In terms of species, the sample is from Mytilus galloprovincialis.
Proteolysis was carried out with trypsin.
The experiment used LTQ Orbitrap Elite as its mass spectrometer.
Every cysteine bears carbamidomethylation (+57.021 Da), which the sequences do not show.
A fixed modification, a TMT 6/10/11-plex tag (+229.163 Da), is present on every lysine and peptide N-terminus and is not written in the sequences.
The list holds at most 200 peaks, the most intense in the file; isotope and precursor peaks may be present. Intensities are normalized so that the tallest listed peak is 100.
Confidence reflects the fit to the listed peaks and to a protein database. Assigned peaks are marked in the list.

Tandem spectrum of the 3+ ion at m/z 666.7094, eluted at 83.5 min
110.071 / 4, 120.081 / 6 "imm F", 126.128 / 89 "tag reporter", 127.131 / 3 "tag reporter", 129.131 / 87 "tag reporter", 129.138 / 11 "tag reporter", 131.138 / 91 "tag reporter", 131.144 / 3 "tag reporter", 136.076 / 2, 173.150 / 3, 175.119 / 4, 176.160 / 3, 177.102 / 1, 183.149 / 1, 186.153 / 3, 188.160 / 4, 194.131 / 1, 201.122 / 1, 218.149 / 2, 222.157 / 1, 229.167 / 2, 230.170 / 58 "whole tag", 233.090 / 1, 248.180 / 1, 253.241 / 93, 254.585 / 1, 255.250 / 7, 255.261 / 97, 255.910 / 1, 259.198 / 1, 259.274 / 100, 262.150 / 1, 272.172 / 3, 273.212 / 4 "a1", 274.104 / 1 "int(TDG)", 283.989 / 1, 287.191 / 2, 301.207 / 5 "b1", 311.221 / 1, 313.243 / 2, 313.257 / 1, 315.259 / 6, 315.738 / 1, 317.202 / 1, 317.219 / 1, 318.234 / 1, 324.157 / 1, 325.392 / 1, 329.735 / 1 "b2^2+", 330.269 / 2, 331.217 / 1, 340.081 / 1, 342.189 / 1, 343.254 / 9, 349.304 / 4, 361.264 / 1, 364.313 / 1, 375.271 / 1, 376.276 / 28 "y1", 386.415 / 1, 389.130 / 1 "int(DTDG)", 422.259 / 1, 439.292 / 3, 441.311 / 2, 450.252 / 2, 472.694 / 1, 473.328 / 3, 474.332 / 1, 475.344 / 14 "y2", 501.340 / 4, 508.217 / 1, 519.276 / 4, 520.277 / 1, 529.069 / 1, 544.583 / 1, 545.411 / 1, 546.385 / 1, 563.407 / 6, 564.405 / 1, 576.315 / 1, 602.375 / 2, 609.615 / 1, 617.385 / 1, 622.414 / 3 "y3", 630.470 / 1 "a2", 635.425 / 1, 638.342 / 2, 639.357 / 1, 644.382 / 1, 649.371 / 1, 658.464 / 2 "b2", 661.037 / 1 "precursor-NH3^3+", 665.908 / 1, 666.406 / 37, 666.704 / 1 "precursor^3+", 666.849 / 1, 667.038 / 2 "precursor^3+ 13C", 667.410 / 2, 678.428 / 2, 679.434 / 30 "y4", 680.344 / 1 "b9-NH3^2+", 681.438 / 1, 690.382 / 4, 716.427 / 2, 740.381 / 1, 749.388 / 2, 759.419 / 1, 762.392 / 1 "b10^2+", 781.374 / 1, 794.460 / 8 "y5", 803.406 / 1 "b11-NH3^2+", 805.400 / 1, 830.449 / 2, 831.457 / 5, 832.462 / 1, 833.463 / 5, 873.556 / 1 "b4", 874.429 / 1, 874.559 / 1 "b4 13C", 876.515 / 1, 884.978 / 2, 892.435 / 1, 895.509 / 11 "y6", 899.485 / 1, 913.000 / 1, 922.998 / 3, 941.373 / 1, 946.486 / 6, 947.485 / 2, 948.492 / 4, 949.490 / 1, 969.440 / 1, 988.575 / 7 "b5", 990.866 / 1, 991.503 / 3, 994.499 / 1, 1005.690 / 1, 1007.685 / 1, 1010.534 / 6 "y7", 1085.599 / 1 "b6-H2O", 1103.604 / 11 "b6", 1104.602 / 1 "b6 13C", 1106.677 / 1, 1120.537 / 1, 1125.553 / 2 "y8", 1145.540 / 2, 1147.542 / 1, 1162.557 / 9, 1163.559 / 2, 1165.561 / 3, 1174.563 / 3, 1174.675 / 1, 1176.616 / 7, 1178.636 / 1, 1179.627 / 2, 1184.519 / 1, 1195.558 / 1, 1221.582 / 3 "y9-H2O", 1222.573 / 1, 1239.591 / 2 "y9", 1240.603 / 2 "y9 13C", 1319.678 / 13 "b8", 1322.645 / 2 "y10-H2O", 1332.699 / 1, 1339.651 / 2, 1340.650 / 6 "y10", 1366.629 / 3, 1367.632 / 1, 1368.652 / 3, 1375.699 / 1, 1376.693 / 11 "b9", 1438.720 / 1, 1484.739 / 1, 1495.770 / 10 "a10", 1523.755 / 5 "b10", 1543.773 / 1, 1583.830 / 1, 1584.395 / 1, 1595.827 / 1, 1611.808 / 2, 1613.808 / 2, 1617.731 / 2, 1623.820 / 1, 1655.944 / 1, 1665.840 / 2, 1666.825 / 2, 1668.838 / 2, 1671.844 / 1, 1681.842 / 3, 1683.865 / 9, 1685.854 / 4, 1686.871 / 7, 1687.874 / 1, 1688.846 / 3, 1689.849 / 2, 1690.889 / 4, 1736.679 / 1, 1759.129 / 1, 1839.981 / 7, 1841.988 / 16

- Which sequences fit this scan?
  {"AKTNDDTDGFVK": "99%"}

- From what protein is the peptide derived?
  Dihydrolipoyl dehydrogenase (MGAL_10B044191, A0A8B6DQH5), residues 424 to 435.